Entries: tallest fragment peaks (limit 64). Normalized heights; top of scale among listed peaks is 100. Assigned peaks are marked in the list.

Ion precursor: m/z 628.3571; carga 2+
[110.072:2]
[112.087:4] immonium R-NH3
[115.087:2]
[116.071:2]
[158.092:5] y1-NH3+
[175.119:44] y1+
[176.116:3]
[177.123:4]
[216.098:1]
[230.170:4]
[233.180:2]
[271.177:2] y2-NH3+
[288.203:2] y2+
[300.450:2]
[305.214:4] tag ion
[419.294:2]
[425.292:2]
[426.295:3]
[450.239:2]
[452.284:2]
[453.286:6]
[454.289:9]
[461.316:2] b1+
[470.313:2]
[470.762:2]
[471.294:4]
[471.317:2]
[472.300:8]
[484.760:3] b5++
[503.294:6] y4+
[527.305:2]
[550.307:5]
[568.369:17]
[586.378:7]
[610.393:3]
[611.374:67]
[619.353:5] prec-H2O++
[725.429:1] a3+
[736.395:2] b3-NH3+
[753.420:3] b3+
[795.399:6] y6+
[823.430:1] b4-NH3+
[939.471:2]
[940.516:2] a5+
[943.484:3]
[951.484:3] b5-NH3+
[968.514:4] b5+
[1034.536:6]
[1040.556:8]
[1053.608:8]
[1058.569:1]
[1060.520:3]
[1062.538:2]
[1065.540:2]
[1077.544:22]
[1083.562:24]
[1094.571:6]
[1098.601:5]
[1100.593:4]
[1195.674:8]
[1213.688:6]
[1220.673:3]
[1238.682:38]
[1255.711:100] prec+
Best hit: (+304.21)-RYESQLR
Confidence in the match: fair
Other possibilities: nothing close
Observed mass: 1254.700 Da

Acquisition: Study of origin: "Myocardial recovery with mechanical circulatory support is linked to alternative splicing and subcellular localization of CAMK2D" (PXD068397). organism=Homo sapiens. Digestion was done with trypsin. The instrument in this experiment was Q Exactive HF-X. Where isotope peaks gave a fragment's charge, it was converted to its singly charged m/z.